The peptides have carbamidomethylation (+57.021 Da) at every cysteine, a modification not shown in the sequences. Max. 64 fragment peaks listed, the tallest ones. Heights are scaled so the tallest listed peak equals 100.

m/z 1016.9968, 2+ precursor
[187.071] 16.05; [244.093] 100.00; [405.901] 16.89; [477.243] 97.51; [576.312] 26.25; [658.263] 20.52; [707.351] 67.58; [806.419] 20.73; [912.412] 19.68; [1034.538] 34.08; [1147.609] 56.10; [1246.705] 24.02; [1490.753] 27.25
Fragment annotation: 187.07 -> b2 | 244.09 -> b3 | 477.24 -> y5 | 576.31 -> y6 | 658.26 -> b7 | 707.35 -> y7 | 806.42 -> y8 | 1034.54 -> y10 | 1147.61 -> y11 | 1246.71 -> y12 | 1490.75 -> y14
Sequence: DAGVEADEVLEVVMVGGSTR, probability 99%
Formula: C84H141N23O33S
Monoisotopic mass: 2031.9783 Da
Matched intensity: 93%
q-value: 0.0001
Protein: Chaperone protein HscA (hscA, P0A6Z2)
Location: 321-340
Protein's organism: Escherichia coli
Order not shown by the fragments: D1-A2, V4-A6, E11-V12, G16-R20

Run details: This sample is of Escherichia coli origin. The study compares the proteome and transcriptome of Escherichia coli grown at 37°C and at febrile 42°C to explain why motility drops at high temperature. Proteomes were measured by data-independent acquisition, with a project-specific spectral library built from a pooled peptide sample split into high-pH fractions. Sample details: run type: fraction series; material: cells; pool: peptides of all growth temperatures (37°C and 42°C); extract: high pH reversed-phase peptide fraction. Protease used: trypsin. The peptides were measured on Q Exactive.